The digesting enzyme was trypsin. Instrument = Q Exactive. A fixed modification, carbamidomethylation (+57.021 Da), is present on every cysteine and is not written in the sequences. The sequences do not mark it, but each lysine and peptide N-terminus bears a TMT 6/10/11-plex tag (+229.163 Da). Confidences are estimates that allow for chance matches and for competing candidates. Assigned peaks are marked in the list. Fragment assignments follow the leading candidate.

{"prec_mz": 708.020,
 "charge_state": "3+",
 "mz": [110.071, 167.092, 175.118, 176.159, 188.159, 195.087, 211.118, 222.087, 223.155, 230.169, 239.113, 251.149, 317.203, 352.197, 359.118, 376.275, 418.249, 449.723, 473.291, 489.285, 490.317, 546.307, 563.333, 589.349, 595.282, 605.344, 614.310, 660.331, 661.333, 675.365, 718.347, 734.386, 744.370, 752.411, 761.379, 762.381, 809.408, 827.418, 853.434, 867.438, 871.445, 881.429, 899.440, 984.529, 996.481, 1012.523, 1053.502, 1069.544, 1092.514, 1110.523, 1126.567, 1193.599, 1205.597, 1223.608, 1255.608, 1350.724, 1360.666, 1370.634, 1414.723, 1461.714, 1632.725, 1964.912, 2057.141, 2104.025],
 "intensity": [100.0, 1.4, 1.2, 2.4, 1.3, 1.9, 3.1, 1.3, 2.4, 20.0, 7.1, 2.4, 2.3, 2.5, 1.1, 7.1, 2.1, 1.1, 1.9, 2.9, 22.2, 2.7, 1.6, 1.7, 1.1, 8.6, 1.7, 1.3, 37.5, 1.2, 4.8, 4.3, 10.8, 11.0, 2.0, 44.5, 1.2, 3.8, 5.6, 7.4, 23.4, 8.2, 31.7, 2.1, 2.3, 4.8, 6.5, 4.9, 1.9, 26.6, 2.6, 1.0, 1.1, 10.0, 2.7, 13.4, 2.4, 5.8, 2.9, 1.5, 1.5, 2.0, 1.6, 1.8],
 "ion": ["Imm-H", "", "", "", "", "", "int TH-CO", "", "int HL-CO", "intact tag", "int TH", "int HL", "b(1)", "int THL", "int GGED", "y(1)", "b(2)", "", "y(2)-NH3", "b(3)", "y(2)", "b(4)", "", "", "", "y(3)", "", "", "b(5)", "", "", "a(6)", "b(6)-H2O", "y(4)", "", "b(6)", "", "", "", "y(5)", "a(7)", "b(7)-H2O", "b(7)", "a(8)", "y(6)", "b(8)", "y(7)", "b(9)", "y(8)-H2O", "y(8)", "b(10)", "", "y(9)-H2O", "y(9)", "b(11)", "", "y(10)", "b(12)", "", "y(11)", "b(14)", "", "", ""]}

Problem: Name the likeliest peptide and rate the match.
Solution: STAGDTHLGGEDFDNK
Assignment confidence: 0.99

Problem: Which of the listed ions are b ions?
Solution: b1, b2, b3, b4, b5, b6, b7, b8, b9, b10, b11, b12 and b14.